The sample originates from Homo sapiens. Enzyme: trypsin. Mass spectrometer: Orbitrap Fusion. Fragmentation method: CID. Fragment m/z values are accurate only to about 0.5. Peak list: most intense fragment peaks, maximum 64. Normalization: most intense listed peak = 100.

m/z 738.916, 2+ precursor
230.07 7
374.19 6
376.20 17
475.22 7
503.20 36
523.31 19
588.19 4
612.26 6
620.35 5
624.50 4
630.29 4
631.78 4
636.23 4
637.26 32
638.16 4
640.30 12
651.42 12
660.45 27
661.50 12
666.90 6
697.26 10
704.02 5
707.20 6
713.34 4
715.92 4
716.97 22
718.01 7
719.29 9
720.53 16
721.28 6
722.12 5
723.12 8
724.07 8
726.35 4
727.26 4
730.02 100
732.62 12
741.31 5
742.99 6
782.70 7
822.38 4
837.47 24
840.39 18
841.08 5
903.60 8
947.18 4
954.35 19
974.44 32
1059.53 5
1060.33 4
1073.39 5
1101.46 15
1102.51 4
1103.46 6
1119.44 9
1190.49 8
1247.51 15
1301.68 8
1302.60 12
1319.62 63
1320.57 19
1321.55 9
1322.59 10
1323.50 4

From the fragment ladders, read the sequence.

Precursor m/z = 738.916, charge = 2+, neutral mass = 1475.817 Da.

Start at 19.018 (water plus a proton) and follow the y series from the C-terminus:
y1 376.20: +357.18 = K(+229.16)
y2 523.31: +147.11 = F
y3 637.26: +113.95 = N
y5 837.47: +200.21 = perhaps A + E, or L/I + S, or T + V (order unknown)
y6 974.44: +136.97 = H
y7 1103.46: +129.02 = E
y8 1190.49: +87.03 = S
The whole peptide (MH+) lies 286.33 above the last y ion, matching G with the terminal +229.16

Start at 1.007 (a proton) and follow the b series from the N-terminus:
b2 374.19: +373.18 = perhaps G + S, after taking off the terminal +229.16 (order unknown)
b3 503.20: +129.01 = E
b4 640.30: +137.10 = H
b5 741.31: +101.01 = T
b6 840.39: +99.08 = V
b7 954.35: +113.96 = N
b8 1101.46: +147.11 = F
Going from the last b ion to the whole peptide (MH+ minus water): 357.35 = K(+229.16)

Peptide match [TMT6plex]-GSEHTVNFK[TMT6plex]; calc. mass 1475.814 Da.

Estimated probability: 99%
Interpreted peaks: 374.19 b2, 376.20 y1, 475.22 a3, 503.20 b3, 523.31 y2, 612.26 a4, 620.35 y3-NH3, 637.26 y3, 638.16 y3 isotope, 640.30 b4, 713.34 a5, 719.29 y4-NH3, 730.02 precursor-H2O^2+, 741.31 b5, 822.38 b6-H2O, 837.47 y5, 840.39 b6, 954.35 b7, 974.44 y6, 1101.46 b8, 1102.51 b8 isotope, 1103.46 y7, 1190.49 y8